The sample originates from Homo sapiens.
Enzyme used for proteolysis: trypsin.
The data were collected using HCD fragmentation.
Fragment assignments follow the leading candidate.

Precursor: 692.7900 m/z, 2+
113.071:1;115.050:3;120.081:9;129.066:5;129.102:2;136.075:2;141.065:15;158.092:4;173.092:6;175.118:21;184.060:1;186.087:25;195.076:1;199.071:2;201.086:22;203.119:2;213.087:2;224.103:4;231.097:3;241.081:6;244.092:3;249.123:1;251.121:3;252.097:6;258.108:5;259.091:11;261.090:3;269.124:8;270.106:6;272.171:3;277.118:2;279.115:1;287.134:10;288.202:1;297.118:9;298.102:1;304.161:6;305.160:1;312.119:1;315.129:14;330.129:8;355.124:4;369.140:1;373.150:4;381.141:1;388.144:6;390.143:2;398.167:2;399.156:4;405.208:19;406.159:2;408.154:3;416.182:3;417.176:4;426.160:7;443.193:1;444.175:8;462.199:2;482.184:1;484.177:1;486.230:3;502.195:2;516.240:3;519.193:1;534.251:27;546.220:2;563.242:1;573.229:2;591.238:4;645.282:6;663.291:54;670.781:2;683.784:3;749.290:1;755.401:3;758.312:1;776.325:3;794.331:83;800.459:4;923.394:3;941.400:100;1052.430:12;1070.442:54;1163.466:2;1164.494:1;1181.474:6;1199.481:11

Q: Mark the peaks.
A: 175.12 = y_1+ +R; 304.16 = y_2+ +E; 405.21 = y_3+ +T; 534.25 = y_4+ +E; 663.29 = y_5+ +E; 794.33 = y_6+ +M; 941.40 = y_7+ +F; 1070.44 = y_8+ +Q[Deamidated]; 1199.48 = y_9+ +E; 115.05 = b_2+ +GG; 186.09 = b_3+ +A; 315.13 = b_4+ +E; 444.18 = b_5+ +Q[Deamidated]; 591.24 = b_6+ +F; 287.13 = y_2-NH3+; 516.24 = y_4-H2O+; 645.28 = y_5-H2O+; 776.33 = y_6-H2O+; 923.39 = y_7-H2O+; 462.20 = y_7-H2O++; 1052.43 = y_8-H2O+; 1181.47 = y_9-H2O+; 297.12 = b_4-H2O+; 426.16 = b_5-H2O+; 573.23 = b_6-H2O+; 158.09 = a_3+; 563.24 = a_6+; 683.78 = precursor-H2O++; 129.07 = int GA; 173.09 = int AE-CO; 201.09 = int AE; 213.09 = int ET-H2O; 231.10 = int ET; 241.08 = int EQ[Deamidated]-H2O; 249.12 = int Q[Deamidated]F-CO; 251.12 = int FM-CO; 258.11 = int GAE; 259.09 = int EQ[Deamidated]; 261.09 = int ME; 277.12 = int Q[Deamidated]F; 279.12 = int FM; 312.12 = int AEQ[Deamidated]-H2O; 330.13 = int AEQ[Deamidated]; 406.16 = int EQ[Deamidated]F; 120.08 = Imm-F

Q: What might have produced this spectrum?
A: GGAEQ[Deamidated]FMEETER [very strong]